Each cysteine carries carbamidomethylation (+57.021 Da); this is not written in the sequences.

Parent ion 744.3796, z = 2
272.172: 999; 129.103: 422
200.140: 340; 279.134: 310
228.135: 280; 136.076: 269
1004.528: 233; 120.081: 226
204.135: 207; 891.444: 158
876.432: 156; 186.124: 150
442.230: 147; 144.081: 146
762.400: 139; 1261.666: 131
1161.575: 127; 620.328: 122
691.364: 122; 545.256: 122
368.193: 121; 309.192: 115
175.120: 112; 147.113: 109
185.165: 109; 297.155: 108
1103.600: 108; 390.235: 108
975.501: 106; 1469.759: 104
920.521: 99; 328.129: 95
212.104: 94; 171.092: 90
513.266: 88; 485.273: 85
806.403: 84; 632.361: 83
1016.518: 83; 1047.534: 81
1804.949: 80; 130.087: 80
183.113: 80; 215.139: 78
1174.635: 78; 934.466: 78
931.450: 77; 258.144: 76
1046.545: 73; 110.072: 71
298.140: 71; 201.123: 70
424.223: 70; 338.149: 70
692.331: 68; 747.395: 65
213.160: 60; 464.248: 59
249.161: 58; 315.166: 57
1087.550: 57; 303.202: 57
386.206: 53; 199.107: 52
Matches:
  [Formyl]-LGKDAVEDLESVGK - very likely
Modified residues: formylation on the N-terminus
Chemical formula: C63H106N16O25
Calculated mass: 1486.7515 Da
Precursor mass error: -4.6 ppm
Bonds covered: 11 of 13
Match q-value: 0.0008
Observed mass: 1486.745 Da
Stretches of unproven order: L1-G2, L9-E10
Annotated peaks:
y1-18 129.103
y1-17 130.087
y1 147.113
y2-18 186.124
b2 199.107
y2 204.135
y3 303.202
b3-18 309.192
y4 390.235
b4-18 424.223
b4 442.230
a5 485.273
b5 513.266
y6 632.361
y7 747.395
y8 876.432
y9 975.501
y10 1046.545
y11 1161.575

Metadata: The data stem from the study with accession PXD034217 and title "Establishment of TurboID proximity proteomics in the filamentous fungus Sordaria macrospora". Biological source: Sordaria macrospora. Recorded for this sample: material: mycelium; medium: Sordaria Westergaard's medium with 50 nM biotin and 40 mg/L arginine; time: 4 days growth; treatment: biotin boost 10 µM, 30 min; extract: biotin affinity purification (Strep-Tactin). The peptides result from digestion with trypsin. The mass spectrometer used for acquisition was Q Exactive HF. Note that fragments of known charge are reported as if singly charged.